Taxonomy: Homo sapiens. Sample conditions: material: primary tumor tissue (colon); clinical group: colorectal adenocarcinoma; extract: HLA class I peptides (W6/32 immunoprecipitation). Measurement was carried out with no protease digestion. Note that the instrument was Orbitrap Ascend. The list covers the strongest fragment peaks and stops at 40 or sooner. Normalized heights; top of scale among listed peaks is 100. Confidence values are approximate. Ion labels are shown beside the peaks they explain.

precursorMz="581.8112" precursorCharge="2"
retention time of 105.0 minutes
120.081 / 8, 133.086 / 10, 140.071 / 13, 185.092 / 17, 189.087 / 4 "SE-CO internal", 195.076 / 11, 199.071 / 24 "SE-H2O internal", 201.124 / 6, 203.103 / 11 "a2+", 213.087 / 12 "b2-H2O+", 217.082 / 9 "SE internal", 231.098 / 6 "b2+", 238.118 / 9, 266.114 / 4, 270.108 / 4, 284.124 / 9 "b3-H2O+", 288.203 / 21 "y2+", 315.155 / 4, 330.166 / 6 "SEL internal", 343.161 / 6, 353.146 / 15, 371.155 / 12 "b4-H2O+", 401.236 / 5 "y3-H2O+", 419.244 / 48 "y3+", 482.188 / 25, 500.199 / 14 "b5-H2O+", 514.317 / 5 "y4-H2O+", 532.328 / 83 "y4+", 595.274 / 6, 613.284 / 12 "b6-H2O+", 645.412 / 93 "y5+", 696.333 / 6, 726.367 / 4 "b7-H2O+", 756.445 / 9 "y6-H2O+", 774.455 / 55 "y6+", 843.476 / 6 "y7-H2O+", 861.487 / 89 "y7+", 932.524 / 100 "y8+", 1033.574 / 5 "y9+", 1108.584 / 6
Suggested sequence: ETASELLMRL (confidence 99%)
Precursor mass error: +1.3 ppm | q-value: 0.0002 | Source protein: Spectrin beta chain, non-erythrocytic 1 (SPTBN1, Q01082) | Species: Homo sapiens | Stretches of unproven order: R9-L10